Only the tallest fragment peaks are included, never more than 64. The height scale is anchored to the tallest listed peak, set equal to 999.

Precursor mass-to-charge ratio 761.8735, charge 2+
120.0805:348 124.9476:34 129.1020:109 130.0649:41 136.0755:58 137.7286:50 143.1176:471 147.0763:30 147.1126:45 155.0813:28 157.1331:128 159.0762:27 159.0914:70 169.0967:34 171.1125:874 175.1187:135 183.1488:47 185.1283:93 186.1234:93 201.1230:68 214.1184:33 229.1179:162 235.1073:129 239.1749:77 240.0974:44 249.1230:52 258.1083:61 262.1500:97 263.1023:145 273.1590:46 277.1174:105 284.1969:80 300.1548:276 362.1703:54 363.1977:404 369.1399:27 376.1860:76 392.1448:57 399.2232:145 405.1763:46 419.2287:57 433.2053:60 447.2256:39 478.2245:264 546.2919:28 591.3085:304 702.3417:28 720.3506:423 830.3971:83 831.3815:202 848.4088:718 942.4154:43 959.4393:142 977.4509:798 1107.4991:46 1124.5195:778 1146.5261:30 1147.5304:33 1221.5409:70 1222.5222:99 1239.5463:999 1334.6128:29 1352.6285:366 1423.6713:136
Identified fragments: immonium F = 120.0805; a2 = 143.1176; int AL-CO = 157.1331; b2 = 171.1125; y1 = 175.1187; int AL = 185.1283; int LD-CO = 201.1230; int LD = 229.1179; int DF-CO = 235.1073; int EQ-H2O = 240.0974; int FE-CO = 249.1230; int EQ = 258.1083; y2 = 262.1500; int DF = 263.1023; int FE = 277.1174; b3 = 284.1969; int ALD = 300.1548; y3 = 363.1977; int LDF = 376.1860; int DFE = 392.1448; b4 = 399.2232; int FEQ = 405.1763; int ALDF = 447.2256; y4 = 478.2245; b5 = 546.2919; y5 = 591.3085; y6-H2O = 702.3417; y6 = 720.3506; y7-H2O = 830.3971; y7-NH3 = 831.3815; y7 = 848.4088; y8-H2O = 959.4393; y8 = 977.4509; y9-NH3 = 1107.4991; y9 = 1124.5195; y10-H2O = 1221.5409; y10-NH3 = 1222.5222; y10 = 1239.5463; y11-H2O = 1334.6128; y11 = 1352.6285; y12 = 1423.6713
Best match: VALDFEQELDTSR
Assignment confidence: very strong, 99%
Precursor error: +0.9 ppm; Explained intensity: 89%; Bonds covered: 12 of 12; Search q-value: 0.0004

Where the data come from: organism=Marchantia polymorpha. The peptides come from proteins digested with trypsin. Instrument and fragmentation method: Orbitrap Exploris 480, HCD.